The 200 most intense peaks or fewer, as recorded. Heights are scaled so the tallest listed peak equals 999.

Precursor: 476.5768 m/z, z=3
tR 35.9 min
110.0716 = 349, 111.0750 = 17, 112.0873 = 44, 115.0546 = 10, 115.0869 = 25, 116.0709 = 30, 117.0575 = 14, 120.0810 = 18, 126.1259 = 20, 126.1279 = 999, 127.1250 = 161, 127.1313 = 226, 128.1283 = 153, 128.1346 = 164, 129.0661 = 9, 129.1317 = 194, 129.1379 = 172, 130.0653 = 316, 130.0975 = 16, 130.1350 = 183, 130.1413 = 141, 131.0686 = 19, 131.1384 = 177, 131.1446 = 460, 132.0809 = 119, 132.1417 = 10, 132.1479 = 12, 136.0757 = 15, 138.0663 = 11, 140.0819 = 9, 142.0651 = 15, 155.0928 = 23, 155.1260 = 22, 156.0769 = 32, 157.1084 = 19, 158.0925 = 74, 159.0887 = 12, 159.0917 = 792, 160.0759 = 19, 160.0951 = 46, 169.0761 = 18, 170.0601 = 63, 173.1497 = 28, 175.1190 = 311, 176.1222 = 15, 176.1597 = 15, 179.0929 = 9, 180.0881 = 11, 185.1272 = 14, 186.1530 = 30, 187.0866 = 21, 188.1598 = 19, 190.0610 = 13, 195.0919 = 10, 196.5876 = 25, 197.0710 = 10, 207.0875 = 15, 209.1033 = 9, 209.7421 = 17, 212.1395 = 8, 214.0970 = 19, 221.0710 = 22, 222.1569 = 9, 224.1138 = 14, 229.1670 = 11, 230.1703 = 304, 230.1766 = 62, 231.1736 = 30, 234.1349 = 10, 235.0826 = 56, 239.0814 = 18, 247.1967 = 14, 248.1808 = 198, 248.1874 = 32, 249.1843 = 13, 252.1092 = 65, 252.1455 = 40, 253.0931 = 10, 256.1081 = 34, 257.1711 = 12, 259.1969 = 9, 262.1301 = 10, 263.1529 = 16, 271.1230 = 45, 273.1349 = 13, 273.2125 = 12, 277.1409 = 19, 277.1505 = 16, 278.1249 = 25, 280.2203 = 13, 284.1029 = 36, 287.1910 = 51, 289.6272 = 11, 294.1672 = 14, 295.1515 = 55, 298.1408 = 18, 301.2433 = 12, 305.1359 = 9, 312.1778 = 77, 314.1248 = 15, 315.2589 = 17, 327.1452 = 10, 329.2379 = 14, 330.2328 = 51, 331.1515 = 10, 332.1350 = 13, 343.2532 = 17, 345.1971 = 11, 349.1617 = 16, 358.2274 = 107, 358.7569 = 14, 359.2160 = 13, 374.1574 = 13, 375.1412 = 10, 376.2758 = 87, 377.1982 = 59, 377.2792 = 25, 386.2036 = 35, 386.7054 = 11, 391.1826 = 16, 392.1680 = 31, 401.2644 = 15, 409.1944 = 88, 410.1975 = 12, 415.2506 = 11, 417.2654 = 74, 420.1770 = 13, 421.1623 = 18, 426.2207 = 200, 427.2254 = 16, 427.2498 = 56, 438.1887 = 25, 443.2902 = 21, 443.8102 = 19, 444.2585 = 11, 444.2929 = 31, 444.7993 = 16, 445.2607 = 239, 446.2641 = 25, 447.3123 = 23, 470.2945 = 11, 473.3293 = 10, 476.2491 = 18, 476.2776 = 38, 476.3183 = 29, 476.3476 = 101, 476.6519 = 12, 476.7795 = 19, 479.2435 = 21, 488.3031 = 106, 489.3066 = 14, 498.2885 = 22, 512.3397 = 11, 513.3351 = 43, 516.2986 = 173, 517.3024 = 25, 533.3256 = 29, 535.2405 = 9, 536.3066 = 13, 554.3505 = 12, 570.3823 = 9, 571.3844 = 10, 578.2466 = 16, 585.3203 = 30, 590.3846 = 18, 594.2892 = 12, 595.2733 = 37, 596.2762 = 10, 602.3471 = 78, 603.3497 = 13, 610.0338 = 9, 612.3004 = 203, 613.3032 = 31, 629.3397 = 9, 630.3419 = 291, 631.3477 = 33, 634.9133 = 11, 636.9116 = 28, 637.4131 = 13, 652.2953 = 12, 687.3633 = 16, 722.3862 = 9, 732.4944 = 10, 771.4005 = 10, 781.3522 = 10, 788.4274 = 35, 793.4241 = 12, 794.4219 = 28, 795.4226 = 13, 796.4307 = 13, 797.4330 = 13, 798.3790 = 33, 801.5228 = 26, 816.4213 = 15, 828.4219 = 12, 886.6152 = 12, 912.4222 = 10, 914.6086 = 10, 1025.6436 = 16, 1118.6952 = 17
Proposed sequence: (tmt)-GASANWWNHR (99%)
Molecular formula: C61[13C]4H91N20[15N]O16
Theoretical neutral mass: 1426.7057 Da
Precursor mass error: +2.0 ppm
Intensity explained: 70%
Cleavages seen: 9 of 9
From protein: Acyl-CoA 6-desaturase (FADS2, O95864)
Observed mass: 1426.709 Da
Order taken from the database: none
Labelled peaks:
Imm-H 110.0716
Imm-H isotope 111.0750
Imm-R-NH3 112.0873
tag reporter 126.1259
tag reporter 126.1279
tag reporter 127.1250
tag reporter 127.1313
tag reporter 128.1283
tag reporter 128.1346
tag reporter 129.1317
tag reporter 129.1379
tag reporter 130.1350
tag reporter 130.1413
tag reporter 131.1384
tag reporter 131.1446
tag reporter isotope 132.1417
tag reporter isotope 132.1479
y1-H2O 157.1084
y1-NH3 158.0925
Imm-W 159.0917
Imm-W isotope 160.0951
y1 175.1190
y1 isotope 176.1222
internal NH-CO 224.1138
tag ion 230.1703
tag ion isotope 231.1736
internal NH 252.1092
a1 259.1969
b1 287.1910
y2-H2O 294.1672
y2-NH3 295.1515
y4-NH3++ 298.1408
y2 312.1778
a2 330.2328
b2 358.2274
y5-NH3++ 391.1826
y3-NH3 409.1944
y3-NH3 isotope 410.1975
a3 417.2654
y3 426.2207
y3 isotope 427.2254
b3-H2O 427.2498
internal WNH 438.1887
b3 445.2607
b3 isotope 446.2641
a4 488.3031
a4 isotope 489.3066
b4-H2O 498.2885
b4 516.2986
b4 isotope 517.3024
y4-H2O 594.2892
y4-NH3 595.2733
y4-NH3 isotope 596.2762
a5 602.3471
a5 isotope 603.3497
y4 612.3004
y4 isotope 613.3032
b5 630.3419
b5 isotope 631.3477
y5-NH3 781.3522
a6 788.4274
y5 798.3790
b6 816.4213
y6 912.4222

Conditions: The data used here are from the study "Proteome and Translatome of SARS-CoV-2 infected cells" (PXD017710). The sample material stems from Homo sapiens. Conditions of this sample: run type: fraction series; material: cells; fraction: 8. enzyme=trypsin. Data were collected with HCD fragmentation on Q Exactive HF.